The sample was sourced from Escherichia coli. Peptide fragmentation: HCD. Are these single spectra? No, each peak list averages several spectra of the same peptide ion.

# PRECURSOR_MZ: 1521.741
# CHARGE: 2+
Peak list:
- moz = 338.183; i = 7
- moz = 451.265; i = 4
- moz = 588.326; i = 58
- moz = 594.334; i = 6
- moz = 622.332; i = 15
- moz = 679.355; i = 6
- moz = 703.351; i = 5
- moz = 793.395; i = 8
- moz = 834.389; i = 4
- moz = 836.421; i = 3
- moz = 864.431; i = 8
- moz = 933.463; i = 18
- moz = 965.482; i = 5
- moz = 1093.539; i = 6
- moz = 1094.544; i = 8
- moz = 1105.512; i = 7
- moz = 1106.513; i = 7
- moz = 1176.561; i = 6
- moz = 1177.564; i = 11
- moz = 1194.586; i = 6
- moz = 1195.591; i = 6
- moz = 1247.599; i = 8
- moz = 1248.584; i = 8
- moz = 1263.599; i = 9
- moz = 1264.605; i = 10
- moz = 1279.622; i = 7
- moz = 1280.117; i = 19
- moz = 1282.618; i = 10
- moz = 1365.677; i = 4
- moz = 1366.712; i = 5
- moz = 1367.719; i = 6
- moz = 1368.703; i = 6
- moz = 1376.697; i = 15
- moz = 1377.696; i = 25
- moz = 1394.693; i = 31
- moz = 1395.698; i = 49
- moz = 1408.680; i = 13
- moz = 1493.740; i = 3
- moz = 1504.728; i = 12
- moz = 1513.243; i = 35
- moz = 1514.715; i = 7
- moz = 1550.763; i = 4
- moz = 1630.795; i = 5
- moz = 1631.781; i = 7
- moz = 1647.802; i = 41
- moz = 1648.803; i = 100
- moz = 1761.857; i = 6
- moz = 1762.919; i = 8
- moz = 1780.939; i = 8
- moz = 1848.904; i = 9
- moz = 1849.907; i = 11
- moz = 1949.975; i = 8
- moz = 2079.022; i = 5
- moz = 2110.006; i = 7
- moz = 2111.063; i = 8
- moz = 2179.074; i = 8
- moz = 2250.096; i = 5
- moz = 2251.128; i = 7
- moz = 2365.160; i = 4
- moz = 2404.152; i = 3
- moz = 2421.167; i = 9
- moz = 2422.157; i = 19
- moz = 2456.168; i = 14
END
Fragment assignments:
b17: 1648.803
y4: 588.326
b14: 1395.698
y15: 1647.802
prec-NH3²⁺: 1513.243
y12: 1394.693
b14-H2O: 1377.696
y23 isotope: 2422.157
y24²⁺ isotope: 1280.117
y7: 933.463
b6: 622.332
b19-NH3: 1849.907
b12-H2O: 1177.564
b13-H2O: 1264.605
b13: 1282.618
y23: 2421.167
b19-H2O: 1848.904
y20: 2179.074
b11: 1094.544
b9: 864.431
b8: 793.395
y11: 1247.599
y11 isotope: 1248.584
b17-NH3: 1631.781
y9 isotope: 1106.513
y2: 338.183
y9: 1105.512
y24²⁺: 1279.622
b22: 2110.006
y21 isotope: 2251.128
y10: 1176.561
b12: 1195.591
a6: 594.334
b7: 679.355
b17-H2O: 1630.795
y5: 703.351
y21: 2250.096
b10: 965.482
y6: 834.389
y14: 1550.763
y3: 451.265
y13: 1493.740
y23-NH3: 2404.152
First choice: VQSGIHGNATQ(+0.98)TSIPGVFAAGDVMDHIYR
Confidence: 80%
Also possible: VQSGIHGN(+0.98)ATQTSIPGVFAAGDVMDHIYR, 15%